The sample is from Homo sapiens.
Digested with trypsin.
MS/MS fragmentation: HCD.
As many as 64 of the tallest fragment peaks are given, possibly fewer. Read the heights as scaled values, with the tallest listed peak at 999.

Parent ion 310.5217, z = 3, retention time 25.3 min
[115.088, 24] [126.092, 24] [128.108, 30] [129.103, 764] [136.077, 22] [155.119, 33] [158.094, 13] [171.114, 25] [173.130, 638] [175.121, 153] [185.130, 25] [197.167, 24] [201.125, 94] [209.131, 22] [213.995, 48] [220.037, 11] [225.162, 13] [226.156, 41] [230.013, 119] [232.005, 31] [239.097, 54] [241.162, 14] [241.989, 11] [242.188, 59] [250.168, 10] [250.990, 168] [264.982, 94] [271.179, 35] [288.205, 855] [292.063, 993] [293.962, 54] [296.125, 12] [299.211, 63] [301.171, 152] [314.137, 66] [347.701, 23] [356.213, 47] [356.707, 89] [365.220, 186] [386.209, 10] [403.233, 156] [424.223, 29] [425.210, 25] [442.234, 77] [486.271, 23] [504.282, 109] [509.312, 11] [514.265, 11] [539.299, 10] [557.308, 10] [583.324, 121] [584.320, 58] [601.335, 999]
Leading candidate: SLKPTDLR 0.99
Formula: C40H72N12O13
Monoisotopic mass: 928.5342 Da
Error: +9.8 ppm
Backbone bonds with an ion: 6 of 7
Observed mass: 928.543 Da
Order not shown by the fragments: S1-L2
Ions assigned:
- 158.09: y1-17
- 173.13: a2
- 175.12: y1
- 201.13: b2
- 226.16: internal-KP
- 242.19: internal-LK
- 271.18: y2-17
- 288.21: y2
- 296.13: internal-PTD-18
- 301.17: y5^2
- 314.14: internal-PTD
- 356.21: y6-18^2
- 356.71: y6-17^2
- 365.22: y6^2
- 386.21: y3-17
- 403.23: y3
- 442.23: internal-KPTD
- 486.27: y4-18
- 504.28: y4
- 509.31: b5-18
- 583.32: y5-18
- 601.34: y5